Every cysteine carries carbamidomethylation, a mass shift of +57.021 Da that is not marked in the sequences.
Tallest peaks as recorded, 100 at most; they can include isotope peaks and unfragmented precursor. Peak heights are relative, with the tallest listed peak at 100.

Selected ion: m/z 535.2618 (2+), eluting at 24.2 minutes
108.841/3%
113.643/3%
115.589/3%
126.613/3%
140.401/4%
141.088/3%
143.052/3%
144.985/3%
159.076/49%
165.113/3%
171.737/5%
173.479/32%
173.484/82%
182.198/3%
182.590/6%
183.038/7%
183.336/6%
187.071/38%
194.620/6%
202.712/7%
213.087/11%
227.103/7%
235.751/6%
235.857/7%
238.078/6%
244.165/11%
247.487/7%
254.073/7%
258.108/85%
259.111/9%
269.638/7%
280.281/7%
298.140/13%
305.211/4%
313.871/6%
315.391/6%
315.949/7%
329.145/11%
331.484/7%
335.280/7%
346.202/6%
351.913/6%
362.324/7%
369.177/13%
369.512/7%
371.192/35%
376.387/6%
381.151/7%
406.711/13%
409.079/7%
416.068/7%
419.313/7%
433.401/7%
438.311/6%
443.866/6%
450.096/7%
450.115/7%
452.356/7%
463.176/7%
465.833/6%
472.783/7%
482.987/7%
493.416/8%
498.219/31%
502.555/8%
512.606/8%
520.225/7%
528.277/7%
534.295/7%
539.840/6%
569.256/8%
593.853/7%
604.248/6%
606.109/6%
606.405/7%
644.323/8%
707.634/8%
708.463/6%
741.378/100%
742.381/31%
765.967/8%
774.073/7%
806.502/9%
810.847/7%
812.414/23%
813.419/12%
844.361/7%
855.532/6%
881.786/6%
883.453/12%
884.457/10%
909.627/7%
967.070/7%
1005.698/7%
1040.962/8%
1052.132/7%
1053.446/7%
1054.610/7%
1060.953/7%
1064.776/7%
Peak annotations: y_2 +PK 244.17, y_6 644.32, y_7 +P 741.38, y_7++ 371.19, y_8 +A 812.41, y_8++ 406.71, y_9 +A 883.45, b_2 +DA 187.07, b_3 +A 258.11, b_4 +A 329.15, a_2 159.08, APE internal 298.14, AAPE internal 369.18, PEAAE internal 498.22, b_3 isotope 259.11, y_7 isotope 742.38, y_8 isotope 813.42, y_9 isotope 884.46
Best match: DAAAPEAAEPK
Match confidence: 0.99
Monoisotopic mass: 1068.5088 Da
Mass error: +0.3 ppm
Matched intensity: 45%
Backbone bonds with an ion: 5 of 10
Measured neutral mass: 1068.509 Da
Residues whose order the peaks leave open: D1-A2, E6-E9, P10-K11

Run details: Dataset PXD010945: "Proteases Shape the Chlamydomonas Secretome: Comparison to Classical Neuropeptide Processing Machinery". The biological source of the sample is Chlamydomonas reinhardtii. Conditions of this sample: material: soluble secretome of mating gametes; extract: SDS-PAGE gel slice, tryptic digest. The sample was digested using trypsin. Note that the data were acquired on Orbitrap Fusion with HCD fragmentation.